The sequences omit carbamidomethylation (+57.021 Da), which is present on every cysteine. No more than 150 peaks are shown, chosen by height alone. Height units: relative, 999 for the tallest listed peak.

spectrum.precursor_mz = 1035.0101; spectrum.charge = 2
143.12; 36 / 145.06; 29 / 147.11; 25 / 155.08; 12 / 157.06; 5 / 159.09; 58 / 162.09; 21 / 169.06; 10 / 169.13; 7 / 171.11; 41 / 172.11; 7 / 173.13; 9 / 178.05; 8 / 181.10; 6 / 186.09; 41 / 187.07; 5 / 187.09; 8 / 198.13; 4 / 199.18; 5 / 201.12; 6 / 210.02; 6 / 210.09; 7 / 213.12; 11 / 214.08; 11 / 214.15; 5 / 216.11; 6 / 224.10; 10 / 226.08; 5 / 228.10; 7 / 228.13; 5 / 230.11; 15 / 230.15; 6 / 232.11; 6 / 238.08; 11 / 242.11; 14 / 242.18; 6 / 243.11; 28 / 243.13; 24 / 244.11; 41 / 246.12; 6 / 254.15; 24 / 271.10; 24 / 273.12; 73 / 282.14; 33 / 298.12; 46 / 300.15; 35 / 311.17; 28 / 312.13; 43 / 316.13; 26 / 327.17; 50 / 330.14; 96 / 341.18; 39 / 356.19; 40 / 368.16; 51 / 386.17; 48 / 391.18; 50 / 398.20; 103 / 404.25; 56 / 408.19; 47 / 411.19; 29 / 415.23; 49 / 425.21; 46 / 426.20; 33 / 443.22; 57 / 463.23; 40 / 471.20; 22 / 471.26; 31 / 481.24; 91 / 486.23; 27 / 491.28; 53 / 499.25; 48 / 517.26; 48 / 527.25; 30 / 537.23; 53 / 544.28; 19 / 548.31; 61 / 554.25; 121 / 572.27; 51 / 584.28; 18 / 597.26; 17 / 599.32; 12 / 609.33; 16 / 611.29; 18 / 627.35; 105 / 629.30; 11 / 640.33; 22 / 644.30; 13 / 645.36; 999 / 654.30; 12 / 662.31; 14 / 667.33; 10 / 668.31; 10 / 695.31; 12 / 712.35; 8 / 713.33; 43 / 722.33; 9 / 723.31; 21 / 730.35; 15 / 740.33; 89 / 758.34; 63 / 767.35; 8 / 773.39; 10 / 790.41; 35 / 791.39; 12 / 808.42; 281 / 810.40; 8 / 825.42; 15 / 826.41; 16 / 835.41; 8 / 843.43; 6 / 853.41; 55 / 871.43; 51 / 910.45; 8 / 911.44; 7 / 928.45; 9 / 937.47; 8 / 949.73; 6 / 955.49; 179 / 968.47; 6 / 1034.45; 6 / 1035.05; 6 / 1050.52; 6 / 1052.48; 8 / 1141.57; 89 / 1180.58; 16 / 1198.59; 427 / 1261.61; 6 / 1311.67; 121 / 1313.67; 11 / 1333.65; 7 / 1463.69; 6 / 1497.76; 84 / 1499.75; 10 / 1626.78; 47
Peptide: SGQGLEWIGWFYPGSGSIK - 99%
Modified residues: none
Formula: C98H137N23O27
Calculated monoisotopic mass: 2068.0054 Da
Matched intensity: 76%
Bonds covered: 15 of 18
Measured neutral mass: 2068.006 Da
Residues the ladder does not order: S1-G2, G16-I18
Peak identities:
147.11: y1
404.25: y4
491.28: y5
548.31: y6
645.36: y7
808.42: y8
955.49: y9
1141.57: y10
1198.59: y11
1311.67: y12
1497.76: y13
1626.78: y14
145.06: b2
273.12: b3
330.14: b4
443.22: b5
572.27: b6
758.34: b7
871.43: b8
928.45: b9
1261.61: b11
242.18: y2-18
627.35: y7-18
790.41: y8-18
791.39: y8-17
937.47: y9-18
1180.58: y11-18
312.13: b4-18
425.21: b5-18
426.20: b5-17
554.25: b6-18
740.33: b7-18
853.41: b8-18
910.45: b9-18
911.44: b9-17
415.23: a5
544.28: a6
730.35: a7
843.43: a8
143.12: internal GL-28
155.08: internal PG
171.11: internal GL
173.13: internal SI-28
186.09: internal GQ
201.12: internal SI
216.11: internal GW-28
224.10: internal PGS-18
242.11: internal PGS
243.11: internal GQG
243.13: internal LE
244.11: internal GW
282.14: internal GLE-18
300.15: internal GLE
316.13: internal EW
356.19: internal GQGL
386.17: internal PGSGS
391.18: internal GWF
486.23: internal GLEW
499.25: internal PGSGSI
159.09: imm. W

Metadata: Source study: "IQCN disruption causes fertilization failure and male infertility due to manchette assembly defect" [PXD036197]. The biological source of the sample is Mus musculus. The proteins had been digested by trypsin. The mass spectrometer used for acquisition was Q Exactive HF. Fragment peaks have been charge-reduced to 1+ wherever their charge could be determined.